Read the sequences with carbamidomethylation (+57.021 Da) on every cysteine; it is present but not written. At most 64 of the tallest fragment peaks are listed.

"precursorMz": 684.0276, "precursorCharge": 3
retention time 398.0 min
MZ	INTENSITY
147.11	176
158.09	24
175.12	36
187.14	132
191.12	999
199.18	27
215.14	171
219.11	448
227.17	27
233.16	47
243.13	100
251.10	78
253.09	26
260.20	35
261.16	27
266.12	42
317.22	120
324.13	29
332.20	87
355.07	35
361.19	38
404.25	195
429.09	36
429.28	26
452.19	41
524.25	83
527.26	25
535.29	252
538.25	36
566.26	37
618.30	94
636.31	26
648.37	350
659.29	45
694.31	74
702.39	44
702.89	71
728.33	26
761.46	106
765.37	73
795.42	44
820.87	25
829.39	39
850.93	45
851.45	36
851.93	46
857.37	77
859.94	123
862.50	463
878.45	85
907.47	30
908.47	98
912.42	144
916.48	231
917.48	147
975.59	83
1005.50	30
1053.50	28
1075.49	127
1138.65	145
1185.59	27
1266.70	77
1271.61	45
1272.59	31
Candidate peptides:
* AFLEADHQYITILMSGIK: 0.99
Elemental formula: C94H148N22O27S; Bond coverage: 15 of 17; Order taken from the database: A1-F2, A5-D6
Peak annotations: y1 = 147.11; y2 = 260.20; y3 = 317.22; y4 = 404.25; y5 = 535.29; y6 = 648.37; y7 = 761.46; y8 = 862.50; y9 = 975.59; y10 = 1138.65; y11 = 1266.70; y12^2 = 702.39; y14^2 = 795.42; y15^2 = 859.94; y16^2 = 916.48; b2 = 219.11; b3 = 332.20; b8 = 912.42; b9 = 1075.49; b9^2 = 538.25; y15-H2O^2 = 850.93; y16-H2O^2 = 907.47; b11-H2O = 1271.61; b11-NH3 = 1272.59; b11-H2O^2 = 636.31; a2 = 191.12; int IT-CO = 187.14; int IL-CO = 199.18; int IT = 215.14; int IL = 227.17; int LE = 243.13; int DH = 253.09; int HQ = 266.12; int ADHQ = 452.19; y12^2 13C = 702.89

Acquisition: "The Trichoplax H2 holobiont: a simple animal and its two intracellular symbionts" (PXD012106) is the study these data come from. The sample was prepared from Trichoplax sp. H2. Sample details: material: whole animals. Digestion of the proteins employed trypsin. Run on Q Exactive, fragmented with HCD.